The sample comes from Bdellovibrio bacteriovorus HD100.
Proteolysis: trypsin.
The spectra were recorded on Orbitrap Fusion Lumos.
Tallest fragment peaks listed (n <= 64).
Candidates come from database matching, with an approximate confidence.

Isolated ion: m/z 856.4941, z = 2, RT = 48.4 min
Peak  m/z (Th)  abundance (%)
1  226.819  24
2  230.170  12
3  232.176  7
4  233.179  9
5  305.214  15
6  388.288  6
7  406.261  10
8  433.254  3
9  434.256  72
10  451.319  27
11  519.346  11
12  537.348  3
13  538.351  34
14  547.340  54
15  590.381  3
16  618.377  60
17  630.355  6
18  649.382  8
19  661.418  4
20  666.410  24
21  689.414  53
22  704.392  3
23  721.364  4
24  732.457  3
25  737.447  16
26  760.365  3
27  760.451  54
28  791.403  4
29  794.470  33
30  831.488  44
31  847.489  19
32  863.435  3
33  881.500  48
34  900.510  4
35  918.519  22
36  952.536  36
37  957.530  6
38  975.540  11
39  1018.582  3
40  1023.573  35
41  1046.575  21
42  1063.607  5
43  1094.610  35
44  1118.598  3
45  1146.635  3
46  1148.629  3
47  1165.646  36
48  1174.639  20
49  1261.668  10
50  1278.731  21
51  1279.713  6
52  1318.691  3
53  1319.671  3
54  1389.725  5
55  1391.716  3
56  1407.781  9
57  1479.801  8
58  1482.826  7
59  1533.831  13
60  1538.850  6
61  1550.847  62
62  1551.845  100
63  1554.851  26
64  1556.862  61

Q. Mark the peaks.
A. [(451.319, "y1+"), (538.351, "y2+"), (666.410, "y3+"), (737.447, "y4+"), (794.470, "y5+"), (881.500, "y6+"), (952.536, "y7+"), (1023.573, "y8+"), (1094.610, "y9+"), (1165.646, "y10+"), (1278.731, "y11+"), (434.256, "b1+"), (547.340, "b2+"), (618.377, "b3+"), (689.414, "b4+"), (760.451, "b5+"), (831.488, "b6+"), (918.519, "b7+"), (975.540, "b8+"), (1046.575, "b9+"), (1174.639, "b10+"), (1261.668, "b11+"), (649.382, "y3-NH3+"), (1148.629, "y10-NH3+"), (900.510, "b7-H2O+"), (957.530, "b8-H2O+"), (406.261, "a1+"), (519.346, "a2+"), (590.381, "a3+"), (661.418, "a4+"), (732.457, "a5+"), (1018.582, "a9+"), (1146.635, "a10+"), (847.489, "prec-H2O++"), (305.214, "intact tag")]

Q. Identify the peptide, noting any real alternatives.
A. [+304.2071]-EIAAAASGAQSK[+304.2071]
Reliability: 99%

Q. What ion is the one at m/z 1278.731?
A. You are looking at y11+ at m/z 1278.731, which corresponds to the last 11 residues (IAAAASGAQSK), charge 1+.

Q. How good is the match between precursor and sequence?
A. The calculated m/z comes out at 856.4953, for an error of -1.5 ppm.